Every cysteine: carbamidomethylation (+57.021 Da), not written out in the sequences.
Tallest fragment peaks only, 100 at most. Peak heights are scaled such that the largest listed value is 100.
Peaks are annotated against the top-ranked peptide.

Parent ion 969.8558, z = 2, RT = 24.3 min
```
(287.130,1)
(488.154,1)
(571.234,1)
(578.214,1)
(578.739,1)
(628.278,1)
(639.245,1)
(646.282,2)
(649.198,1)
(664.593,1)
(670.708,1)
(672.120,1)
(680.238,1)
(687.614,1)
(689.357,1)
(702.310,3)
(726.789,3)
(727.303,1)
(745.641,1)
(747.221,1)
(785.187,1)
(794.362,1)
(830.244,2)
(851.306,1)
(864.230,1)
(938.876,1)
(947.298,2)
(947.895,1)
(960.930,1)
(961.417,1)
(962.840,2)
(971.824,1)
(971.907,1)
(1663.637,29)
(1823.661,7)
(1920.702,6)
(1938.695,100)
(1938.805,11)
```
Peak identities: b4 = 488.154, y5 = 646.282, b7 = 747.221, b9 = 947.298, y15 = 1663.637, y16 = 1823.661, p = 1938.695
Best candidate: DCPDGSDEASCVHMCAK
Chance of being right: 0.90
Other possibilities: none
PTMs: only the fixed ones | Formula: C73H115N23O31S4 | Theoretical neutral mass: 1937.7012 Da | Precursor error: -2.2 ppm | Share of listed intensity explained: 72% | Bond coverage: 6 of 16 | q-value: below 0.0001

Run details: The proteins had been digested by trypsin. Analysis was carried out on timsTOF Pro.